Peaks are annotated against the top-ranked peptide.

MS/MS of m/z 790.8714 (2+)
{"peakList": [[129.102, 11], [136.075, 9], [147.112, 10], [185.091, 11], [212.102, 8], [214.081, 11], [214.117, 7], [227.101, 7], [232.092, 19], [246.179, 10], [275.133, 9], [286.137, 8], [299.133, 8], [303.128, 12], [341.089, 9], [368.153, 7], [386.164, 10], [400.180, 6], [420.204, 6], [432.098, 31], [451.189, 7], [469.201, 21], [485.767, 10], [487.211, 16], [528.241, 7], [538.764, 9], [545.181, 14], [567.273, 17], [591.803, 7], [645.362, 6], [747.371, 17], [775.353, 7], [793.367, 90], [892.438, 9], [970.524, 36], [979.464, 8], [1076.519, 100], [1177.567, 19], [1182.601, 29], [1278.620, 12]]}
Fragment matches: 147.11: y(1), 420.20: y(4), 567.27: y(5), 793.37: y(7), 892.44: y(8), 979.46: y(9), 1076.52: y(10), 538.76: y(10)++, 1177.57: y(11), 1278.62: y(12), 232.09: b(3), 303.13: b(4), 129.10: y(1)-H2O, 775.35: y(7)-H2O, 214.08: b(3)-H2O, 386.16: b(5)-H2O, 487.21: b(6)-H2O, 275.13: a(4), 185.09: int(PS), 227.10: int(PE), 286.14: int(TPS)
Top candidate: SSGATTPSVPEFGESK
Confidence: firm, 99%
Modified residues: none; Formula: C67H105N17O27; Precursor mass error: -5.3 ppm; Matched intensity: 62%; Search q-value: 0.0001; Source protein: Protein transport protein Sec31A (LOC116289901, A0A6P8HC51); Neutral mass: 1579.728 Da; Peptide ends: one end was not made by the enzyme

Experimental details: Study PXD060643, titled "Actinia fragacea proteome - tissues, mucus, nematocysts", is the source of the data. Sampled organism(s): Actinia fragacea. Sample conditions: extract: SDT buffer protein extract, trypsin digest. Protease for the digest: trypsin. Mass spectrometer Q Exactive HF, fragmentation HCD.